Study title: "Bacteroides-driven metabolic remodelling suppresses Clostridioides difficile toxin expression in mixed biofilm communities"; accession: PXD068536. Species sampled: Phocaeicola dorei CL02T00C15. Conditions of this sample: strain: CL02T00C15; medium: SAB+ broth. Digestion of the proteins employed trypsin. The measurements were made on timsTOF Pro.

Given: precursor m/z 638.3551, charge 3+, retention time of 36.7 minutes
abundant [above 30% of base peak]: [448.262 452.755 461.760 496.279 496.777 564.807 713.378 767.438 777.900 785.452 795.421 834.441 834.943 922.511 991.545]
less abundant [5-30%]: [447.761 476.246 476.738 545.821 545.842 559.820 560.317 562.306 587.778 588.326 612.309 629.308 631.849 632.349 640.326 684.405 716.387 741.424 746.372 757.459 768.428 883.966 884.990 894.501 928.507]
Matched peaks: {"y7": 795.421, "y8 +V": 894.501, "y9 +P": 991.545, "y9++": 496.279, "y10++ +H": 564.807, "b6": 684.405, "b7 +T": 785.452, "b8 +H": 922.511, "b8++": 461.760, "b10++ +PV": 559.820, "b11++ +G": 588.326, "b12++ +S": 631.849, "b13++ +Y": 713.378, "b14++ +E": 777.900, "b15++ +L": 834.441, "y15-NH3++": 834.943, "b7-H2O": 767.438, "b7-NH3": 768.428, "b8-H2O++": 452.755, "a7": 757.459, "precursor-H2O+++": 632.349, "y9++ 13C": 496.777, "b10++ 13C": 560.317}
Call: RAELLTTHPVGSYELVK (0.99)
PTMs: none; Chemical formula: C86H141N23O26; Calculated mass: 1912.0418 Da; Share of listed intensity explained: 76%; Backbone bonds with an ion: 10 of 16; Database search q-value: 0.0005; Protein: Chromosome segregation protein SMC (CE91St7_21040, A0A076J094); Order taken from the database: R1-T6, V16-K17